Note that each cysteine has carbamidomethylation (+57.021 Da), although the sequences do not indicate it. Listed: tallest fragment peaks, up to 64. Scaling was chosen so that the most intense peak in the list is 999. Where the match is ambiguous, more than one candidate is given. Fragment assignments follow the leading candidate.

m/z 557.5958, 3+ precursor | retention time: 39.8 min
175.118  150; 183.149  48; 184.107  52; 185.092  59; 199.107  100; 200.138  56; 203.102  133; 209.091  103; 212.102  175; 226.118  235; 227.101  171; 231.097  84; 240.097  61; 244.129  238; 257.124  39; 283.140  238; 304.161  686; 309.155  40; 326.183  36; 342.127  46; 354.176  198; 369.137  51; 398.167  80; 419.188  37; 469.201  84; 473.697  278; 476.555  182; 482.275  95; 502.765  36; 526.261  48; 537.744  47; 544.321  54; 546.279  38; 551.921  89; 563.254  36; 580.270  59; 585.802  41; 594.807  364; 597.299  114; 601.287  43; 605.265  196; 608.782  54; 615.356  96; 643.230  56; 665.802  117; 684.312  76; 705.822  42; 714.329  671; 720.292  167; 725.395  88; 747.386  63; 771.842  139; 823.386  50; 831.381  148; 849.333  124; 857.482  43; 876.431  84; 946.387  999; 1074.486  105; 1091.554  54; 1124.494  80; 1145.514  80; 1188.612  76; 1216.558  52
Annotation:
ion	m/z
y1 +R	175.118
y2 +E	304.161
y3 +D	419.188
y4 +W	605.265
y5 +D	720.292
y6 +E	849.333
y7 +P	946.387
y7^2	473.697
y8 +K	1074.486
y8^2	537.744
y9 +A	1145.514
y10 +A	1216.558
y10^2	608.782
y11^2 +N	665.802
y12^2 +P	714.329
y12^3	476.555
y13^2 +D	771.842
b2 +KD	244.129
b5 +PNA	526.261
b6 +A	597.299
b7 +K	725.395
b12^2	684.312
y12-NH3^2	705.822
b2-H2O	226.118
b2-NH3	227.101
b6-NH3	580.270
prec-NH3^3	551.921
internal-PN-CO	184.107
internal-AK	200.138
internal-PN	212.102
internal-NAA	257.124
internal-PNA	283.140
internal-PED	342.127
internal-PNAA	354.176
internal-DPNA	398.167
internal-PEDWD	643.230
Best match: KDPNAAKPEDWDER
Probability: 0.99
Alternatives: none
Calculated mass: 1669.7696 Da
Precursor error: -2.4 ppm
Bond coverage: 13 of 13
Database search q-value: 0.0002
Protein's organism: Cricetulus griseus
Neutral mass: 1669.766 Da
Cleavage: one end was not made by the enzyme

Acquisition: Taxon: Cricetulus griseus. Conditions of this sample: strain: CHO-K1 (monoclonal antibody producing); material: cells; medium: SFM-II; treatment: 37 °C (no shift). The proteins were cleaved with trypsin. Precursors were fragmented using HCD; instrument: Orbitrap Eclipse.